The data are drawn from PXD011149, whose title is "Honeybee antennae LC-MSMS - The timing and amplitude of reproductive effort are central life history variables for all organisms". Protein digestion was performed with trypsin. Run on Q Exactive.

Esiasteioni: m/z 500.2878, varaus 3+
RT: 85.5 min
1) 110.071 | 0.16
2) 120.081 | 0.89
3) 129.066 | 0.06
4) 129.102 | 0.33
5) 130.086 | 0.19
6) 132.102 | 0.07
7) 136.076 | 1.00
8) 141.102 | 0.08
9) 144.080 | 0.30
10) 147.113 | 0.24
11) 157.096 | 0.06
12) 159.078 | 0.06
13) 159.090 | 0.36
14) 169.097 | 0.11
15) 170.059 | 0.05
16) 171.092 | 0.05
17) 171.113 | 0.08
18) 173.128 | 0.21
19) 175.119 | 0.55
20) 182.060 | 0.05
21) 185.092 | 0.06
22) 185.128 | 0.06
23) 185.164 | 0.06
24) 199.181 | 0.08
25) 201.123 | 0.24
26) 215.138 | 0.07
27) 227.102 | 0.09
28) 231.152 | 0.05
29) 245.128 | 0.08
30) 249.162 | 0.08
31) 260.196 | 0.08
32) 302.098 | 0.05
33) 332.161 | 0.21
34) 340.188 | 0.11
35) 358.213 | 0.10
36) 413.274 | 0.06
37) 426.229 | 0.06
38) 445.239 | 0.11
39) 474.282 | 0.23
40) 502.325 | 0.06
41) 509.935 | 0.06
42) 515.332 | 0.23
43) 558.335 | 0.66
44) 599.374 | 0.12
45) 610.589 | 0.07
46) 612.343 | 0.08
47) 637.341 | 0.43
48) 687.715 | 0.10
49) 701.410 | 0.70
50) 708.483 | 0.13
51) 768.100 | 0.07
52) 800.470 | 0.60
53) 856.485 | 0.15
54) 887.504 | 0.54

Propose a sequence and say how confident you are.
#1 SPFLLLNDPELIK | 0.99

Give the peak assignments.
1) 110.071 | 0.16 [?]
2) 120.081 | 0.89 [imm. F]
3) 129.066 | 0.06 [?]
4) 129.102 | 0.33 [y(1)-18]
5) 130.086 | 0.19 [y(1)-17]
6) 132.102 | 0.07 [?]
7) 136.076 | 1.00 [?]
8) 141.102 | 0.08 [?]
9) 144.080 | 0.30 [?]
10) 147.113 | 0.24 [y(1)]
11) 157.096 | 0.06 [a(2)]
12) 159.078 | 0.06 [?]
13) 159.090 | 0.36 [?]
14) 169.097 | 0.11 [?]
15) 170.059 | 0.05 [?]
16) 171.092 | 0.05 [?]
17) 171.113 | 0.08 [?]
18) 173.128 | 0.21 [?]
19) 175.119 | 0.55 [?]
20) 182.060 | 0.05 [?]
21) 185.092 | 0.06 [b(2)]
22) 185.128 | 0.06 [?]
23) 185.164 | 0.06 [?]
24) 199.181 | 0.08 [?]
25) 201.123 | 0.24 [?]
26) 215.138 | 0.07 [?]
27) 227.102 | 0.09 [?]
28) 231.152 | 0.05 [?]
29) 245.128 | 0.08 [?]
30) 249.162 | 0.08 [?]
31) 260.196 | 0.08 [y(2)]
32) 302.098 | 0.05 [?]
33) 332.161 | 0.21 [b(3)]
34) 340.188 | 0.11 [int PEL]
35) 358.213 | 0.10 [int PFL]
36) 413.274 | 0.06 [?]
37) 426.229 | 0.06 [?]
38) 445.239 | 0.11 [b(4)]
39) 474.282 | 0.23 [?]
40) 502.325 | 0.06 [y(4)]
41) 509.935 | 0.06 [?]
42) 515.332 | 0.23 [?]
43) 558.335 | 0.66 [b(5)]
44) 599.374 | 0.12 [y(5)]
45) 610.589 | 0.07 [?]
46) 612.343 | 0.08 [?]
47) 637.341 | 0.43 [?]
48) 687.715 | 0.10 [?]
49) 701.410 | 0.70 [?]
50) 708.483 | 0.13 [?]
51) 768.100 | 0.07 [?]
52) 800.470 | 0.60 [?]
53) 856.485 | 0.15 [?]
54) 887.504 | 0.54 [?]

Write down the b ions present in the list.
b2, b3, b4 and b5.

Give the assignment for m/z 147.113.
m/z: 147.113 | Ion: y(1) | Description: the last residue (K), charge 1+